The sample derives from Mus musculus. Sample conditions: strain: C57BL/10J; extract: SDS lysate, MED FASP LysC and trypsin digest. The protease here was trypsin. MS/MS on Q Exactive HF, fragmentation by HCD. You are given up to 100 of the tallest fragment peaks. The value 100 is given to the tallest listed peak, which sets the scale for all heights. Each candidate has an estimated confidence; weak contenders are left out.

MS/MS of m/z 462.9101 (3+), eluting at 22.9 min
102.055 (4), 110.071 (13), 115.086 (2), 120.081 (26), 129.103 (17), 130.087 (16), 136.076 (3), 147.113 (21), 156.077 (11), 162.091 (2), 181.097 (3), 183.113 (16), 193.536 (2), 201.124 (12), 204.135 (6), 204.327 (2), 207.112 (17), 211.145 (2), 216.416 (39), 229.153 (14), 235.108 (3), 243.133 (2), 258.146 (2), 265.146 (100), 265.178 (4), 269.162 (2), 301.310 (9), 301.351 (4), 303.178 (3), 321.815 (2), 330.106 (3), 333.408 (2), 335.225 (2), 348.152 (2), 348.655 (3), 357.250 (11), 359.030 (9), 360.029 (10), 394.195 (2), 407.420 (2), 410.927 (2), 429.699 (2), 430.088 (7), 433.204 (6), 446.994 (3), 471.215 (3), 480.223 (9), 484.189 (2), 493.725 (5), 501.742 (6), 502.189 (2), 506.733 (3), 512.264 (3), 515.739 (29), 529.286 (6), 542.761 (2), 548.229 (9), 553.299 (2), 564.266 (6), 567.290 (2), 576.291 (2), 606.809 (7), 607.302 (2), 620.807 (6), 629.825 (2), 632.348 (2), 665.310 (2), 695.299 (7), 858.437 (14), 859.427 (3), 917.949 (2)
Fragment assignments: 147.113 = y1, 357.250 = y3, 632.348 = y6, 858.437 = y8, 529.286 = b4, 265.146 = b4++, 429.699 = b7++, 480.223 = b8++, 515.739 = b9++, 564.266 = b10++, 620.807 = b11++, 129.103 = y1-H2O, 130.087 = y1-NH3, 606.809 = y11-H2O++, 607.302 = y11-NH3++, 512.264 = b4-NH3, 471.215 = b8-H2O++, 506.733 = b9-H2O++, 211.145 = internal PL, 102.055 = immonium E
Top hit: RRTDPECTAPLK
Confidence in the match: 99%
PTMs: none
Precursor error: -0.0 ppm
Share of listed intensity explained: 47%
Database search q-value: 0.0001
Taxon: Mus musculus
Precursor neutral mass: 1385.708 Da